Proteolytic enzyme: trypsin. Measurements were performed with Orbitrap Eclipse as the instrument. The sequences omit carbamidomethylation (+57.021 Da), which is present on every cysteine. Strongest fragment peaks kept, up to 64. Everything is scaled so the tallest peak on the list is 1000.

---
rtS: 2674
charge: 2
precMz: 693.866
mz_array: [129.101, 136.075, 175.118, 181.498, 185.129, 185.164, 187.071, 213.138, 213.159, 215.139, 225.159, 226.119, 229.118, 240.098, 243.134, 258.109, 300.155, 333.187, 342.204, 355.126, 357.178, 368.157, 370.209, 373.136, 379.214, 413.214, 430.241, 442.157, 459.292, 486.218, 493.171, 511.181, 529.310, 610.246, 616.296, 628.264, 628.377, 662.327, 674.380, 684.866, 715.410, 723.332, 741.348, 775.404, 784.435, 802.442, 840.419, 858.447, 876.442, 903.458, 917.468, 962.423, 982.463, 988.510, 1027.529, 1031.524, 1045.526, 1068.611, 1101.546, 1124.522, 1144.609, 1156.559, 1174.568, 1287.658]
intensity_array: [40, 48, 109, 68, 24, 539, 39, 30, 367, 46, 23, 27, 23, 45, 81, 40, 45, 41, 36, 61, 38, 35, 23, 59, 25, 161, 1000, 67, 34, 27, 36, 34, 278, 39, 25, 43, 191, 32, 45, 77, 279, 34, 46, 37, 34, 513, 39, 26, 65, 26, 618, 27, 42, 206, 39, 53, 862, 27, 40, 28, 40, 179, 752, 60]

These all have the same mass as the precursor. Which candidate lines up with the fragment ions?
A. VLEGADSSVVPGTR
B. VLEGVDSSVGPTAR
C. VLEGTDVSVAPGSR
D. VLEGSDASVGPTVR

Option A: VLEGADSSVVPGTR.

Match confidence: secure
Peak assignments: y(1) 175.12; a(2) 185.16; int. EG 187.07; b(2) 213.16; int. LE-28 215.14; int. EGA-18 240.10; int. LE 243.13; int. EGA 258.11; int. LEG 300.16; y(3) 333.19; b(3) 342.20; int. EGAD 373.14; y(4)-17 413.21; y(4) 430.24; y(5) 529.31; y(6) 628.38; parent-18(2+) 684.87; y(7) 715.41; b(8)-18 741.35; y(8)-18 784.44; y(8) 802.44; y(9) 917.47; y(10) 988.51; y(11) 1045.53; y(12)-18 1156.56; y(12) 1174.57; y(13) 1287.66